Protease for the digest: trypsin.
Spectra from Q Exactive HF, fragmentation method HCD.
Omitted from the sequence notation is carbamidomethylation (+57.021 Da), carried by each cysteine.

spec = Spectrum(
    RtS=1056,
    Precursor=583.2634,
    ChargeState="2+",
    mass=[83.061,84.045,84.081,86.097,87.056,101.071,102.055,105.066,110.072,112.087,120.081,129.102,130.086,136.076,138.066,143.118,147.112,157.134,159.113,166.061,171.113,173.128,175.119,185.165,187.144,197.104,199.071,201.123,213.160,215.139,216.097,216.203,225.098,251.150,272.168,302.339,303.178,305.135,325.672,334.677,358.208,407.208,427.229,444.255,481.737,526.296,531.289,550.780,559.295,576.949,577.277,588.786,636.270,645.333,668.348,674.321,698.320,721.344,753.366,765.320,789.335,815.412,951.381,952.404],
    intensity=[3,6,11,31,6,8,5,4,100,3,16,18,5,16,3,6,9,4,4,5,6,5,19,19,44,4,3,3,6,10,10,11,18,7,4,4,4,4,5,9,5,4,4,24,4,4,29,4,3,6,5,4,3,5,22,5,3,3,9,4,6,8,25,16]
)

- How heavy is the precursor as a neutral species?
  Neutral mass = 2 × (m/z − 1.00728) = 1164.512 Da.

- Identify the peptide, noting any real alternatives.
  TLGEENDTMR
ID confidence: almost certain, 99%

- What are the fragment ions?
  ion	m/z
imm. E-H2O	84.045
imm. L/I	86.097
imm. N	87.056
imm. E	102.055
imm. R-NH3	112.087
y1	175.119
a2	187.144
b2	215.139
y3	407.208
y5	636.270
y6	765.320
y8	951.381
Likely also present: HSQYSNNTFHSPTAR/3 at m/z 582.94, with b2 225.098, y4 444.255, y5 531.289, y6 668.348, y7 815.412